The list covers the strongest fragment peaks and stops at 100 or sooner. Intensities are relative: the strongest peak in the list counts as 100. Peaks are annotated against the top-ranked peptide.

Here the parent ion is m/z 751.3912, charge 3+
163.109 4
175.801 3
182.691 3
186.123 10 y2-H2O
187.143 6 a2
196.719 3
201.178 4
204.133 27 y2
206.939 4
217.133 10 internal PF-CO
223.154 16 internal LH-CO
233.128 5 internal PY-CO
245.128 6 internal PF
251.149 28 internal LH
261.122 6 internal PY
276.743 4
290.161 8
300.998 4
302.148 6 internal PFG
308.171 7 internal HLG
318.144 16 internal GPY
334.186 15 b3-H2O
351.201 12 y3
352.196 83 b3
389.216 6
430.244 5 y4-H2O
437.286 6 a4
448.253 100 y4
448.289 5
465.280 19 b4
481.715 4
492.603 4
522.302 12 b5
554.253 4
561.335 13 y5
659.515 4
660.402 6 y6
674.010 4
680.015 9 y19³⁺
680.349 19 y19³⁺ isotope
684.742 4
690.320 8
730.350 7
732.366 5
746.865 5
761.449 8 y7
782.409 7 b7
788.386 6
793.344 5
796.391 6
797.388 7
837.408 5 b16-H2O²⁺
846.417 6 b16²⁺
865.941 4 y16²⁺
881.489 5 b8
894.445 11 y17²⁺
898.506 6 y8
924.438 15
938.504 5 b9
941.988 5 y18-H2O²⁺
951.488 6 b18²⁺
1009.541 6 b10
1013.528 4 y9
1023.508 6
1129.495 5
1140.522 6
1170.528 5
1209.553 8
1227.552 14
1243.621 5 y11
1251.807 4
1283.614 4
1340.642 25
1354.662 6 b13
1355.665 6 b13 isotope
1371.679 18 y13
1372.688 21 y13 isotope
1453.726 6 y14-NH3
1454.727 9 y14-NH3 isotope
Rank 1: TLHLGPYVGAETDHTVIPFGK (near certain)
Modifications: none
Calculated monoisotopic mass: 2251.1637 Da
Share of listed intensity explained: 73%
Bonds covered: 16 of 20
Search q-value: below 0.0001
Protein: GAF domain-containing protein-like protein (Fjoh_1447, A5FJZ4)
Protein's organism: Flavobacterium johnsoniae
Order taken from the database: T1-L2, P6-Y7, E11-T12, G20-K21

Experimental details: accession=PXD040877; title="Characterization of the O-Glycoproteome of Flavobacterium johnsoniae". The origin of the sample is Flavobacterium johnsoniae UW101. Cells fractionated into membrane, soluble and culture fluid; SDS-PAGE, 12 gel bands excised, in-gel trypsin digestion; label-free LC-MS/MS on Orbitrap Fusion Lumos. Recorded for this sample: strain: UW101; material: soluble fraction; extract: SDS-PAGE gel bands, trypsin digest. Digestion was done with trypsin. The instrument used was Orbitrap Fusion Lumos.